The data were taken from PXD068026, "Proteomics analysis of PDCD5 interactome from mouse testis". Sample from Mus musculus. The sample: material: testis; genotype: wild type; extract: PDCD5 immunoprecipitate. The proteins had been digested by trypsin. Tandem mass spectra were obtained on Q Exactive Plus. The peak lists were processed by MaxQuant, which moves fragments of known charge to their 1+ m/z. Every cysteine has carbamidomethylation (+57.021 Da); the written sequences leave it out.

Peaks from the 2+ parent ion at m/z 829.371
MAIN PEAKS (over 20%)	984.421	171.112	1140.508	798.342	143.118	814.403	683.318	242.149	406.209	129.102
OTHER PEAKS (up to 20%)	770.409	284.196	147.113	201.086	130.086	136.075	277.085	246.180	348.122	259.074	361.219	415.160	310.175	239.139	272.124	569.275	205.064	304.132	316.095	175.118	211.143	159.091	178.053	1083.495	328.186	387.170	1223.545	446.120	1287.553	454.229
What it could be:
1) VAAEM[Oxidation]GVWDNYCVK (99%)
Modifications: oxidation on M5; Bonds covered: 12 of 13; Taxon: Mus musculus; Termini: one end was not made by the enzyme
Labelled peaks:
147.11,y1
246.18,y2
406.21,y3
569.28,y4
683.32,y5
798.34,y6
984.42,y7
1083.50,y8
1140.51,y9
1287.55,y10
171.11,b2
242.15,b3
129.10,y1-18
130.09,y1-17
1223.55,y10-64
454.23,b5-64
143.12,a2
201.09,AE internal
205.06,M[Oxidation]G internal
259.07,EM[Oxidation]-18 internal
272.12,AAE internal
277.09,EM[Oxidation] internal
304.13,M[Oxidation]GV internal
348.12,AEM[Oxidation] internal
136.08,immonium Y
159.09,immonium W